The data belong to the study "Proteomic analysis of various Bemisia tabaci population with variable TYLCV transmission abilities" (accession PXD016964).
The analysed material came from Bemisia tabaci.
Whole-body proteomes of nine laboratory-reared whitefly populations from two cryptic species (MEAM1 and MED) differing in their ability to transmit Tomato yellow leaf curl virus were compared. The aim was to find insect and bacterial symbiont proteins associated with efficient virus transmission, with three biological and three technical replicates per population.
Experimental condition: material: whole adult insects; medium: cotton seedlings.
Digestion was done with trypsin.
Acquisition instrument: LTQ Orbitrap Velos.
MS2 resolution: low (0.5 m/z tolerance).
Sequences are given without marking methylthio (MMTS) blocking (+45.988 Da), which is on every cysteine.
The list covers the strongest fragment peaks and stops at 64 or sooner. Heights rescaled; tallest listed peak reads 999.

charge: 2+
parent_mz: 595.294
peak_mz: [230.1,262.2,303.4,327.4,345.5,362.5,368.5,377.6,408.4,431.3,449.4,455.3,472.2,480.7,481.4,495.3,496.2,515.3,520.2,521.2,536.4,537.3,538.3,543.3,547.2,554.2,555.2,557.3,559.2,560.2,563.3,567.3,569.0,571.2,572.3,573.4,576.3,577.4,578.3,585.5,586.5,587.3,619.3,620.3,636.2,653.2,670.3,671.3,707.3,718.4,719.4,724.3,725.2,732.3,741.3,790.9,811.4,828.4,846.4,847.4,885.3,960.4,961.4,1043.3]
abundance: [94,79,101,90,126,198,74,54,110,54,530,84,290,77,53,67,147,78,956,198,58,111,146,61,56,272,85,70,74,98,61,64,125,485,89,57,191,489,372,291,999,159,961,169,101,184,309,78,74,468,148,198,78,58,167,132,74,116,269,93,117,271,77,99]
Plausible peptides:
  NDNQVVASSQK (confidence 0.99)
PTMs: none
Formula: C47H80N16O20
Share of listed intensity explained: 68%
Organism: Bemisia tabaci
Observed mass: 1188.573 Da
Fragment assignments:
b2: 230.1
y4-H2O: 431.3
y4: 449.4
b4-NH3: 455.3
b4: 472.2
y9++: 480.7
y5: 520.2
y5 iso1: 521.2
y10++: 538.3
a5: 543.3
b5-NH3: 554.2
b5-NH3 iso1: 555.2
b5: 571.2
b5 iso1: 572.3
parent-H2O++: 586.5
y6: 619.3
y6 iso1: 620.3
b6-NH3: 653.2
b6: 670.3
b6 iso1: 671.3
y7: 718.4
y7 iso1: 719.4
b7-NH3: 724.3
b7-NH3 iso1: 725.2
b7: 741.3
b8-NH3: 811.4
b8: 828.4
y8: 846.4
y8 iso1: 847.4
y9: 960.4
y9 iso1: 961.4
b10: 1043.3